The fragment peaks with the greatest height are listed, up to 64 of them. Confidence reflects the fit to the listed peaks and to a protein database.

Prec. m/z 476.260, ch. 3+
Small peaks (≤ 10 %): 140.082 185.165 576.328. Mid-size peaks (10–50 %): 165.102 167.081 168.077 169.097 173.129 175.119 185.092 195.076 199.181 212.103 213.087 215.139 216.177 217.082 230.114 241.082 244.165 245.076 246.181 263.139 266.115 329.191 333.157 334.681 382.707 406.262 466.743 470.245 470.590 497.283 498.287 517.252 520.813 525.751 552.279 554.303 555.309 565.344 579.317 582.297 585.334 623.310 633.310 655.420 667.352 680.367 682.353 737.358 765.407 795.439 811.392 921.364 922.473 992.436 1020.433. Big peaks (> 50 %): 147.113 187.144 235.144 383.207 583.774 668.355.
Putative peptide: QEETQRPAQIVK
Est. probability: 99%
Modifications: none
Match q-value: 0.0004
From protein: EH domain containing 3 (EHD3, A5D7E1)
Protein positions: 399-410
Labelled peaks: 147.113 [y1] | 230.114 [a2] | 241.082 [b2-17] | 244.165 [y4^2] | 246.181 [y2] | 406.262 [y7^2] | 470.590 [precursor-17^3] | 520.813 [y9^2] | 525.751 [b9-18^2] | 576.328 [y10-18^2] | 582.297 [b10-18^2] | 585.334 [y10^2] | 655.420 [y6]

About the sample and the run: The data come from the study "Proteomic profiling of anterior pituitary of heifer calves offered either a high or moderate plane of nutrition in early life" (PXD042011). This sample is of Bos taurus origin. Experimental condition: material: anterior pituitary; time: 21 weeks of age. Digestion was done with trypsin. The instrument was Q Exactive HF, and the fragmentation method was HCD.